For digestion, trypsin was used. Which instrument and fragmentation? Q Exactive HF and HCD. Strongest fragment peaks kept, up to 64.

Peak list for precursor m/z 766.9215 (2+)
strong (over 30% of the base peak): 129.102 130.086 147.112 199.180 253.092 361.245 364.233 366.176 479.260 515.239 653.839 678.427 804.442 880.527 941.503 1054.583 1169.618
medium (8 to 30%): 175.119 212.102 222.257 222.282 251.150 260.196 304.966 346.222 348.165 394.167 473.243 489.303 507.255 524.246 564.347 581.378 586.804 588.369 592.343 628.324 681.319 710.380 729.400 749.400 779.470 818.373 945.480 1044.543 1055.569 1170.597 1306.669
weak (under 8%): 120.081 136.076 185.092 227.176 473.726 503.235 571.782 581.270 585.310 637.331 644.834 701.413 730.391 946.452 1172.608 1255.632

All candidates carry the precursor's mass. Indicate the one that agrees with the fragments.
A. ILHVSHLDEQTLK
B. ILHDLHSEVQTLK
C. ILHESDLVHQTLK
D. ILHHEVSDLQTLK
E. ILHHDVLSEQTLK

B = ILHDLHSEVQTLK.

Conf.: 99%
Peak annotations: 253.09 int HD | 653.84 y11^2 | 941.50 y8 | 479.26 b4 | 147.11 y1 | 364.23 b3 | 129.10 y1-18 | 1169.62 y10 | 804.44 y7 | 199.18 a2 | 366.18 int LHD | 1054.58 y9 | 130.09 y1-17 | 361.25 y3 | 260.20 y2 | 251.15 int LH | 1044.54 b9 | 592.34 b5 | 588.37 y5 | 489.30 y4 | 729.40 b6 | 1306.67 y11 | 586.80 b10^2 | 945.48 b8 | 346.22 b3-18 | 628.32 b11-18^2 | 710.38 y12^2 | 473.24 b8^2 | 564.35 a5 | 227.18 b2 | 644.83 y11-18^2 | 585.31 y10^2 | 1172.61 b10 | 637.33 b11^2 | 1255.63 b11-18 | 503.24 int HDLH
Probably mixed in: EATAQKPTASSGSTVTTPPPLVR (3+, m/z 766.07): 175.12 y1 | 581.38 y5 | 678.43 y6 | 779.47 y7 | 880.53 y8